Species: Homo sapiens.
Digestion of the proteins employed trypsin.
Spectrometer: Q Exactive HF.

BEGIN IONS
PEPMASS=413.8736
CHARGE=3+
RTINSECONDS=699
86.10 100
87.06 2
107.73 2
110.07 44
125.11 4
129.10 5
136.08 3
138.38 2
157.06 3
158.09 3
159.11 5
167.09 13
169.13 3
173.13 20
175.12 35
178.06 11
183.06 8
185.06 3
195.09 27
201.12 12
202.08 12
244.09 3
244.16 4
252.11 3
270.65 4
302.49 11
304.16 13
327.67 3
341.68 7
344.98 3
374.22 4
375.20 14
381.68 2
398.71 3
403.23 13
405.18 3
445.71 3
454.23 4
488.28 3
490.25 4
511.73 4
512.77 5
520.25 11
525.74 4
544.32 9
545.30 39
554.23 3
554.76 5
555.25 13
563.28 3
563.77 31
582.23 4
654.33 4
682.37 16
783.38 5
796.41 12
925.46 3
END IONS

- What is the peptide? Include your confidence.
  1) LSNENHGIAQ(+0.98)R - secure

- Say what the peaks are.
  - Imm-L/I, 86.10
- Imm-N, 87.06
- Imm-H, 110.07
- y1-17, 158.09
- internal-HG-28, 167.09
- a2, 173.13
- y1, 175.12
- internal-HG, 195.09
- b2, 201.12
- internal-SN, 202.08
- internal-NE, 244.09
- internal-NH, 252.11
- y2, 304.16
- y6^2+, 341.68
- y3, 375.20
- y7^2+, 398.71
- y8-18^2+, 454.23
- y4, 488.28
- y9-17^2+, 511.73
- y9^2+, 520.25
- y5, 545.30
- y10-18^2+, 554.76
- y10-17^2+, 555.25
- y10^2+, 563.77
- y6, 682.37
- y7, 796.41
- y8, 925.46

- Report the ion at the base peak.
  At m/z 86.10: Imm-L/I, corresponding to the immonium ion of leucine or isoleucine.

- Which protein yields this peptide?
  Inter-alpha-trypsin inhibitor heavy chain H2 (ITIH2, P19823), residues 465 to 475.

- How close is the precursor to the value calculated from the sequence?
  Expected m/z 413.8741; deviation -1.1 ppm.

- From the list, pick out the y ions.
  y1, y2, y3, y4, y5, y6, y7, y8, y9 and y10.